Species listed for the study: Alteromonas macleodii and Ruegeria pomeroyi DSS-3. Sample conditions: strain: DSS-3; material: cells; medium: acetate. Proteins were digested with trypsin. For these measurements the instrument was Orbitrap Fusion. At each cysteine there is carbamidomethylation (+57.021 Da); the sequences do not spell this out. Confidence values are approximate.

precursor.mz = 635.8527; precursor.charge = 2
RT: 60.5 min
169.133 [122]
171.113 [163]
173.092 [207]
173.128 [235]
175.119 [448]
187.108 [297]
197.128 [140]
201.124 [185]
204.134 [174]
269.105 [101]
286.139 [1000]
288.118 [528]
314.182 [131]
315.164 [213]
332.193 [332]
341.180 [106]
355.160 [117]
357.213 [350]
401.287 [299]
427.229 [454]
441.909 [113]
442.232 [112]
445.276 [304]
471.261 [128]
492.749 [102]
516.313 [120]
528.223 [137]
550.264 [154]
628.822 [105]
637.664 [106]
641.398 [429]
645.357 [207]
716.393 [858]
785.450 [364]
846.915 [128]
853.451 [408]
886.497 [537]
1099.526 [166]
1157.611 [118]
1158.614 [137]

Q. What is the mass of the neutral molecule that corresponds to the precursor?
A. 1269.691 Da, obtained as 2 × (m/z − 1.00728).

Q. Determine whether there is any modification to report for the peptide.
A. No modifications to list.

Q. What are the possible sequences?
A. IGDVTGSPVIQGK
Confidence: high, 99%

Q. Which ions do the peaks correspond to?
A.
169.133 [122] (unknown)
171.113 [163] (b2)
173.092 [207] (unknown)
173.128 [235] (unknown)
175.119 [448] (unknown)
187.108 [297] (y2-NH3)
197.128 [140] (unknown)
201.124 [185] (unknown)
204.134 [174] (y2)
269.105 [101] (unknown)
286.139 [1000] (b3)
288.118 [528] (unknown)
314.182 [131] (y3-H2O)
315.164 [213] (y3-NH3)
332.193 [332] (y3)
341.180 [106] (internal GSPV)
355.160 [117] (unknown)
357.213 [350] (unknown)
401.287 [299] (unknown)
427.229 [454] (unknown)
441.909 [113] (unknown)
442.232 [112] (unknown)
445.276 [304] (y4)
471.261 [128] (unknown)
492.749 [102] (unknown)
516.313 [120] (unknown)
528.223 [137] (unknown)
550.264 [154] (unknown)
628.822 [105] (unknown)
637.664 [106] (unknown)
641.398 [429] (y6)
645.357 [207] (unknown)
716.393 [858] (unknown)
785.450 [364] (y8)
846.915 [128] (unknown)
853.451 [408] (unknown)
886.497 [537] (y9)
1099.526 [166] (unknown)
1157.611 [118] (y12)
1158.614 [137] (y12 isotope)

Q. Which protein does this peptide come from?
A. PQQ enzyme repeat family protein (SPO2329, Q5LR03, Ruegeria pomeroyi), residues 268 to 280.

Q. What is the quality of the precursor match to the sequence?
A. The theoretical m/z is 635.8537, which gives an error of -1.6 ppm.